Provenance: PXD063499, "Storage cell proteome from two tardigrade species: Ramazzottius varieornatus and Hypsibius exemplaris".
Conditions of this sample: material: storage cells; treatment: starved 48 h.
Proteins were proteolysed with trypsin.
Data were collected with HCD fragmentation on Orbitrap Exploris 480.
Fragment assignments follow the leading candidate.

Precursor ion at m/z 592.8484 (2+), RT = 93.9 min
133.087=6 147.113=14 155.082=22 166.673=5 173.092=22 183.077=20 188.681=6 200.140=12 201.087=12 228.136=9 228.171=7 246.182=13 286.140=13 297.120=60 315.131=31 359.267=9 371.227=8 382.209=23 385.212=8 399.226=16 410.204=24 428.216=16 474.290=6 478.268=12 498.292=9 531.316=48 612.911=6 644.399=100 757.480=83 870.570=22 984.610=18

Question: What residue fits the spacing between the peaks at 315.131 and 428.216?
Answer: A difference of 113.085 is observed; it matches leucine or isoleucine (L/I), residue mass 113.084.

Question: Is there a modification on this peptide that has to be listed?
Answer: No modifications to list.

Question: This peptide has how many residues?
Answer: Residue count: 11.

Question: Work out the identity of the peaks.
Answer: 147.113 -> y1 +K; 246.182 -> y2 +V; 359.267 -> y3 +I; 474.290 -> y4 +D; 531.316 -> y5 +G; 644.399 -> y6 +L; 757.480 -> y7 +L; 870.570 -> y8 +L; 984.610 -> y9 +N; 201.087 -> b2 +EA; 315.131 -> b3 +N; 428.216 -> b4 +L; 228.171 -> y2-18; 183.077 -> b2-18; 297.120 -> b3-18; 410.204 -> b4-18; 173.092 -> a2; 200.140 -> int. NL-28; 228.136 -> int. NL; 286.140 -> int. LGD; 385.212 -> int. GDIV; 399.226 -> int. LLGD

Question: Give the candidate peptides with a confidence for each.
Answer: EANLLLGDIVK
Reliability: 0.99

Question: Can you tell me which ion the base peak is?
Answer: Ion y6 is the peak at m/z 644.399: the last 6 residues (LGDIVK), charge 1+.

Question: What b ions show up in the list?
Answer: b2, b3 and b4.